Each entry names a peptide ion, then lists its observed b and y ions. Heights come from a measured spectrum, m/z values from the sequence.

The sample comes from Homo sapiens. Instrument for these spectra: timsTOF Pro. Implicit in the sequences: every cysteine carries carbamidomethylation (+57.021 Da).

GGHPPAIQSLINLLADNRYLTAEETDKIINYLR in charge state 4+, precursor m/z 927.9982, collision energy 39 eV
(678.39, 1000) "y5"
(252.11, 912) "b3"
(565.31, 835) "y4"
(791.48, 802) "y6"
(517.25, 670) "b6"
(288.20, 593) "y2"
(845.43, 439) "b9"
(1016.04, 363) "b19++"
(1158.63, 220) "b22++"

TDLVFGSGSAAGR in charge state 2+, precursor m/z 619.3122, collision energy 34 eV
(330.17, 1000) "b3"
(809.39, 647) "y9"
(429.23, 335) "b4"
(1021.54, 307) "y11"
(908.46, 298) "y10"
(518.27, 275) "y6"
(662.32, 234) "y8"
(605.30, 202) "y7"

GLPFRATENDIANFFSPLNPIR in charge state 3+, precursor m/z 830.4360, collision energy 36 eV
(607.81, 1000) "b11++"
(890.94, 936) "b16++"
(398.74, 903) "y7++"
(700.35, 879) "b13++"
(642.37, 831) "b6"
(847.42, 742) "b15++"
(1214.62, 693) "b11"
(551.27, 621) "b10++"
(796.47, 613) "y7"
(1204.65, 557) "y10"
(1090.60, 492) "y9"
(872.46, 476) "b8"
(643.33, 468) "b12++"
(1101.53, 468) "b10"
(612.38, 460) "y5"
(773.89, 444) "b14++"
(943.54, 419) "y8"
(709.44, 306) "y6"
(1101.55, 258) "b20++"
(1275.68, 97) "y11"
(268.17, 73) "b3"
(873.94, 73) "y15++"
(959.99, 73) "y17++"
(1399.70, 73) "b13"

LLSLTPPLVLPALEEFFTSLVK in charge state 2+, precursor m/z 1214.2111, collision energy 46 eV
(528.34, 1000) "b5"
(1380.74, 899) "y12"
(694.41, 765) "y6"
(1215.77, 765) "b12"
(835.53, 748) "b8"
(841.48, 748) "y7"
(722.44, 714) "b7"
(934.60, 622) "b9"
(314.21, 462) "b3"
(1047.68, 454) "b10"
(427.29, 286) "b4"
(1493.82, 286) "y13"
(625.39, 277) "b6"

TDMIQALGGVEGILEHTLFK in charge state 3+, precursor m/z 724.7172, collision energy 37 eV
(856.47, 1000) "y16++"
(700.38, 652) "y13++"
(645.37, 611) "y5"
(348.12, 595) "b3"
(887.50, 516) "y7"
(774.41, 406) "y6"
(461.21, 321) "b4"
(756.92, 287) "y14++"
(671.87, 280) "y12++"
(593.83, 272) "y10++"
(660.30, 270) "b6"
(508.31, 260) "y4"
(792.44, 259) "y15++"
(1186.65, 251) "y10"
(407.27, 230) "y3"
(1399.76, 203) "y13"
(217.08, 175) "b2"
(1057.60, 170) "y9"
(444.25, 168) "y7++"
(643.36, 164) "y11++"
(529.31, 151) "y9++"
(887.43, 151) "b9"
(387.71, 146) "y6++"
(978.53, 143) "y18++"
(294.18, 110) "y2"
(773.39, 94) "b7"
(1000.58, 94) "y8"
(500.79, 89) "y8++"
(1172.56, 86) "b12"
(1285.72, 73) "y11"
(830.41, 70) "b8"
(913.01, 70) "y17++"
(1036.05, 65) "y19++"
(1583.88, 53) "y15"
(1115.54, 37) "b11"
(589.27, 31) "b5"
(1342.74, 30) "y12"
(1512.84, 28) "y14"
(986.50, 23) "b10"